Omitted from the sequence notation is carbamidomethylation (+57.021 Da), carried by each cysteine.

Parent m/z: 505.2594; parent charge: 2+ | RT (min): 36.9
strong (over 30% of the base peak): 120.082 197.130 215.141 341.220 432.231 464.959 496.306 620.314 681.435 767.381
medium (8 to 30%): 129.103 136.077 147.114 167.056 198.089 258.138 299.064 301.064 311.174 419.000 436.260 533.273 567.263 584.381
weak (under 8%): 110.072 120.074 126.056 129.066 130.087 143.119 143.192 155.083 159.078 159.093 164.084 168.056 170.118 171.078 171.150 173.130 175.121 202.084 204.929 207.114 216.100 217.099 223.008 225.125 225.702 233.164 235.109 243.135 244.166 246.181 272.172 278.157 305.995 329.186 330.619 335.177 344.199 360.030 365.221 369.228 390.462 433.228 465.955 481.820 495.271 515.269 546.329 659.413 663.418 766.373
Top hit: EIFSTPGMK
Certainty: 0.99
Other candidates: none
PTMs: none
Molecular formula: C45H72N10O14S
Theoretical neutral mass: 1008.4950 Da
Cleavages seen: 7 of 8
Species: Homo sapiens
Measured neutral mass: 1008.504 Da
Peak assignments: 147.114 -> y1, 278.157 -> y2, 335.177 -> y3, 432.231 -> y4, 533.273 -> y5, 620.314 -> y6, 767.381 -> y7, 243.135 -> b2, 129.103 -> y1-H2O, 130.087 -> y1-NH3, 515.269 -> y5-H2O, 258.138 -> y5-H2O++, 225.125 -> b2-H2O, 215.141 -> a2, 155.083 -> PG internal, 207.114 -> FS-CO internal, 217.099 -> FS-H2O internal, 235.109 -> FS internal, 120.082 -> imm. F

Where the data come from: This sample is of Homo sapiens origin. Protease: trypsin. The method of fragmentation was HCD.